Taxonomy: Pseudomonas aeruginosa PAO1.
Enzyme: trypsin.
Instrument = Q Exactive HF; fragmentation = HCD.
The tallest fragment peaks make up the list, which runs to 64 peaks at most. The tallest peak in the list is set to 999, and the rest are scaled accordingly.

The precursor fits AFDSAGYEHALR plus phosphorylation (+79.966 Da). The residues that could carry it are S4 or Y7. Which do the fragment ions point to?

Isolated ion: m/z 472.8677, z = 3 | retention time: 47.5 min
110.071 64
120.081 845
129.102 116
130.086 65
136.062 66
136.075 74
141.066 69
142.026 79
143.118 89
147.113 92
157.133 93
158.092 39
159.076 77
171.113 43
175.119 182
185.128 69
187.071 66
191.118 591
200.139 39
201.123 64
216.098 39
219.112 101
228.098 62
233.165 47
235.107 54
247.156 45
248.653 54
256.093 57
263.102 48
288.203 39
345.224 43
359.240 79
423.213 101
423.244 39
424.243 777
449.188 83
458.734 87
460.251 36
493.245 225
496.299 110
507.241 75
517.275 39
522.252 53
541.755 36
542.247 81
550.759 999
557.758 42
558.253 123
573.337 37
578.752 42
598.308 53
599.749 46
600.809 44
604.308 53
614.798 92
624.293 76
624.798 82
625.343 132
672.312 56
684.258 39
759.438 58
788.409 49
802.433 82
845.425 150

Site = S4; peptide = AFDS(+79.97)AGYEHALR. Placement on S4 fits y7++ at 423.213, y8++ at 458.734 and y7 at 845.425; placement on Y7 does not.

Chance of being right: 99%
Labelled peaks:
ion	m/z
immonium H	110.071
immonium F	120.081
immonium Y	136.075
int(AL-CO)	157.133
y1-NH3	158.092
y1	175.119
int(AL)	185.128
a2	191.118
b2	219.112
int(FD-CO)	235.107
y4++	248.653
int(FD)	263.102
y2	288.203
y3	359.240
y7++	423.213
y11+++	449.188
y8++	458.734
y9-H3PO4++	493.245
y4	496.299
y10-H3PO4++	550.759
y10++	599.749
y11-H3PO4++	624.293
y11-H3PO4++ iso1	624.798
y5	625.343
y6	788.409
y7	845.425